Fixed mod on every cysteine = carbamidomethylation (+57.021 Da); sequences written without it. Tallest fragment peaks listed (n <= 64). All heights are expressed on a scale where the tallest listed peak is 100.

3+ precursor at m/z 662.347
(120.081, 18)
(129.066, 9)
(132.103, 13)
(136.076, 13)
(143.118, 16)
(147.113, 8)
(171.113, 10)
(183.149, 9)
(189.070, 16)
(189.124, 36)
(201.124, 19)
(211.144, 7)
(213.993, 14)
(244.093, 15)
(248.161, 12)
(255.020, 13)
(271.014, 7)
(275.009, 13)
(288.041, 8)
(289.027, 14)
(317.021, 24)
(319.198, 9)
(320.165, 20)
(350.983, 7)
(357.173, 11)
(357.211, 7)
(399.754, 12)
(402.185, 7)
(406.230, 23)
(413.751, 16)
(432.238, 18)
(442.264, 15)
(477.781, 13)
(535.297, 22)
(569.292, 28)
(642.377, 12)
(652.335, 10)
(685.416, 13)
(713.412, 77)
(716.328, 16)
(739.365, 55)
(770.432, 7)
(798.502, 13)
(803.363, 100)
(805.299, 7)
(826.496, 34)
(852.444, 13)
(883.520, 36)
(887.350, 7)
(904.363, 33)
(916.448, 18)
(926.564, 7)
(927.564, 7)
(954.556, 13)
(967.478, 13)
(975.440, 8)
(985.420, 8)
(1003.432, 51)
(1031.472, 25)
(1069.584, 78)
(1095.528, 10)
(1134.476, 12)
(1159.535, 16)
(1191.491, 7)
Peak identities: [(803.363, "y7"), (1069.584, "b10"), (713.412, "b6"), (739.365, "y7-CH4SO"), (883.520, "b8"), (826.496, "b7"), (569.292, "y5"), (1031.472, "y9"), (406.230, "y4"), (535.297, "b10++"), (201.124, "internal IS"), (432.238, "b3"), (916.448, "y8"), (120.081, "Imm-F"), (413.751, "b7++"), (1159.535, "y11"), (716.328, "y6"), (143.118, "internal LG-CO"), (442.264, "b8++"), (244.093, "internal GAD"), (798.502, "a7"), (967.478, "y9-CH4SO"), (954.556, "b9"), (685.416, "a6"), (852.444, "y8-CH4SO"), (136.076, "Imm-Y"), (477.781, "b9++"), (248.161, "y2"), (642.377, "b5"), (652.335, "y6-CH4SO"), (171.113, "internal LG"), (183.149, "internal PL-CO"), (129.066, "internal GA"), (319.198, "y3"), (147.113, "y1"), (402.185, "y7++"), (357.211, "b6++"), (927.564, "a9 isotope"), (926.564, "a9"), (211.144, "internal PL")]
Suggested sequence: FQRPLALGADISM[Oxidation]YSATK
Conf.: confident, 99%
Chemical formula: C88H141N23O27S | Matched intensity: 70% | Backbone bonds with an ion: 14 of 17 | Source protein: Cystathionine gamma-lyase (CTH, P32929) | Residues: 195-212 | Taxon: Homo sapiens | Precursor neutral mass: 1984.019 Da | Order not fixed by the main ion series: F1-R3, P4-L5

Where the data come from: The sample under study is from Homo sapiens. Fragmentation | HCD.